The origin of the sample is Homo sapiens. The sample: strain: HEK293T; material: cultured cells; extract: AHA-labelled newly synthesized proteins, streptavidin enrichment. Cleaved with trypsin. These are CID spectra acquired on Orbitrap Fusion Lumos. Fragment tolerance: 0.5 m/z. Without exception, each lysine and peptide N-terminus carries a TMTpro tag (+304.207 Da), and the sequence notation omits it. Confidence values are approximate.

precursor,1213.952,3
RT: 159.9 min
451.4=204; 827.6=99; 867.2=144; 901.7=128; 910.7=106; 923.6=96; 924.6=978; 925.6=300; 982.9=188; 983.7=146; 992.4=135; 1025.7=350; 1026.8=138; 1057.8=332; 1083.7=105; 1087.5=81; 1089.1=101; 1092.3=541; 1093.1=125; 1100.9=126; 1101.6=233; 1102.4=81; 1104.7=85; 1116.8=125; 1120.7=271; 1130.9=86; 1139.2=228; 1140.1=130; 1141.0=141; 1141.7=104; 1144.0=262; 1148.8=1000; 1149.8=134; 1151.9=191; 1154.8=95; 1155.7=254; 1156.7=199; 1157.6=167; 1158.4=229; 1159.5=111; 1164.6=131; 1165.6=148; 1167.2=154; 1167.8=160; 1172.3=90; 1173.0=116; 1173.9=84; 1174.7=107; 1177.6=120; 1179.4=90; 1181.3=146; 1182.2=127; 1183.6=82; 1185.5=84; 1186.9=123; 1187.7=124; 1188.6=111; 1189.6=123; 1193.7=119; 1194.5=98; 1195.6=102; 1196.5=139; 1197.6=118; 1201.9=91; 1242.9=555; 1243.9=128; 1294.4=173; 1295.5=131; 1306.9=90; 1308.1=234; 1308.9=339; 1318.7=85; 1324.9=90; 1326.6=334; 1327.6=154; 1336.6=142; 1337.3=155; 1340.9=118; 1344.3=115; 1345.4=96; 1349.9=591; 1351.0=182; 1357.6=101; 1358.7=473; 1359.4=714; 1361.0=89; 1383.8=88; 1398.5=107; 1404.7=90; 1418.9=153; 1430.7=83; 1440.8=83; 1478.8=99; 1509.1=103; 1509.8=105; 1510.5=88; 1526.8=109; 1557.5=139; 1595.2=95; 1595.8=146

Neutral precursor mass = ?
The value is 3638.834 Da, the product of (m/z − 1.00728) and 3.

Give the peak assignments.
- b18-H2O++, 1148.8
- y6, 924.6
- b22-H2O++, 1349.9
- b20++, 1242.9
- b17-H2O++, 1092.3
- b22++, 1358.7
- y7, 1025.7
- y10, 1326.6
- b16++, 1057.8
- y6 isotope, 925.6
- b21++, 1308.1
- y1, 451.4
- y10 isotope, 1327.6
- b10, 1418.9
- b13++, 867.2
- y7 isotope, 1026.8
- b15++, 992.4
- y12, 1526.8
- b14++, 910.7
- b8-NH3, 1141.7
- y5, 827.6

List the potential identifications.
#1 GVFHGIENFINEASYMSILGMTPGFGDK - 99%